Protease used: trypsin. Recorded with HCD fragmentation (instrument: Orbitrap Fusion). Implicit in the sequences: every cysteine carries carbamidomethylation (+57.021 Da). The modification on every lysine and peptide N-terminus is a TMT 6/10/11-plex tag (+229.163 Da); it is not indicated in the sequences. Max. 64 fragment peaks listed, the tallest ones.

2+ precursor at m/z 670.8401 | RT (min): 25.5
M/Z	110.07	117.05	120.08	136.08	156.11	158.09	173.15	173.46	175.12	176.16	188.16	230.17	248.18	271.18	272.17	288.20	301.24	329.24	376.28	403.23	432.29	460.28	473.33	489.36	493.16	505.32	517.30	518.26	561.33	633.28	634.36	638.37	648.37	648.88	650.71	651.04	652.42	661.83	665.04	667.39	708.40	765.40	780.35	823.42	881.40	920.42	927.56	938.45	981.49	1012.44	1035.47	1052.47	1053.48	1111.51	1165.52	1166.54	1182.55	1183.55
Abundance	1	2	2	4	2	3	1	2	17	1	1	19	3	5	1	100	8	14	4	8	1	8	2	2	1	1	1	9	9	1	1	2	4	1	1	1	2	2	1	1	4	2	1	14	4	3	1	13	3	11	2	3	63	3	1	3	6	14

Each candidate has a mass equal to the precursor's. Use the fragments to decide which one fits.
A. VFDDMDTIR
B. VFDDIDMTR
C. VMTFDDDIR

Candidate C. For the b and y ions, the match counts are 6 for A, 4 for B and 15 for C.

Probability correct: 99%
Peak assignments: 120.08 is F immonium, 158.09 is y1-NH3+, 175.12 is y1+, 230.17 is whole tag, 271.18 is y2-NH3+, 288.20 is y2+, 301.24 is a1+, 329.24 is b1+, 403.23 is y3+, 432.29 is a2+, 460.28 is b2+, 493.16 is FDDD internal, 518.26 is y4+, 561.33 is b3+, 633.28 is y5+, 661.83 is precursor-H2O++, 708.40 is b4+, 780.35 is y6+, 823.42 is b5+, 881.40 is y7+, 938.45 is b6+, 1012.44 is y8+, 1035.47 is b7-H2O+, 1053.48 is b7+